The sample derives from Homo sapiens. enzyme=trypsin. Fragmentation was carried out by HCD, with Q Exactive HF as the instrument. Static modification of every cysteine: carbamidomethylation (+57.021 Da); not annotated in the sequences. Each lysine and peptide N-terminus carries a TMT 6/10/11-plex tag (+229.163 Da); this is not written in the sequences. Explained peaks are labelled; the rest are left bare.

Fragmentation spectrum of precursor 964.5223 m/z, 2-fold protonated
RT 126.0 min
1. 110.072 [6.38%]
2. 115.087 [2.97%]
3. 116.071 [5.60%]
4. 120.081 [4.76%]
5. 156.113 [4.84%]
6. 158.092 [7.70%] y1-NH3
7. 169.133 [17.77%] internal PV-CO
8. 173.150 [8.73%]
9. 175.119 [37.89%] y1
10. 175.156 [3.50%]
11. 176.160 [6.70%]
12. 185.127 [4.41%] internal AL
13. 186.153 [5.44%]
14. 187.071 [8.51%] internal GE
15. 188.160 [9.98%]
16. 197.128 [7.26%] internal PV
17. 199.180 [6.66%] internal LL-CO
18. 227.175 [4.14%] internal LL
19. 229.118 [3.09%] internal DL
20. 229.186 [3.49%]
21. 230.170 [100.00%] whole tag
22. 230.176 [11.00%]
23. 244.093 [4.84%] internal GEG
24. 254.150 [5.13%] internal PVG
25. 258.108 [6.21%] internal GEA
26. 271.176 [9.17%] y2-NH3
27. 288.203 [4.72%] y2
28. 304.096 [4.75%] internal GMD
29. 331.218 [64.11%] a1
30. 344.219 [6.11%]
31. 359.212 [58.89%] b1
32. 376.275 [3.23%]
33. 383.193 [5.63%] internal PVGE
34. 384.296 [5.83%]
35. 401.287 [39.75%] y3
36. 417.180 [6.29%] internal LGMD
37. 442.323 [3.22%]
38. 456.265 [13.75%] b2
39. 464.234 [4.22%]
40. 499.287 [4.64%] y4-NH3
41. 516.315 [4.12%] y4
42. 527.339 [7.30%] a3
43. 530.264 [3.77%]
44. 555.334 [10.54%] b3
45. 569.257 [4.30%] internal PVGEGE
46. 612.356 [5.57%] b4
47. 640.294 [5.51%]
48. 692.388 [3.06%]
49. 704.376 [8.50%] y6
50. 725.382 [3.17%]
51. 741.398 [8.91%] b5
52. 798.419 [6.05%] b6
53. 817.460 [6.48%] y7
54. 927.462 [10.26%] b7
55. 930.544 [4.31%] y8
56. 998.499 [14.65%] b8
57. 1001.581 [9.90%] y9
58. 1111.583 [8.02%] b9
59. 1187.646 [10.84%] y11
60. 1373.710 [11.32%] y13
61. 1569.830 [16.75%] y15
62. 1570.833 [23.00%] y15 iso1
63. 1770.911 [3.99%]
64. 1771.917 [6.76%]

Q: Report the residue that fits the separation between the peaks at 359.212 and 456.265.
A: The peaks are 97.053 apart, matching proline (P) with residue mass 97.053.

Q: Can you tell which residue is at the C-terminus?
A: Arginine, i.e. R.

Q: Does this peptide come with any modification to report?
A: No, none.

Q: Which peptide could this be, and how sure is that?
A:
1. EPVGEGEALLGMDLLR (99%)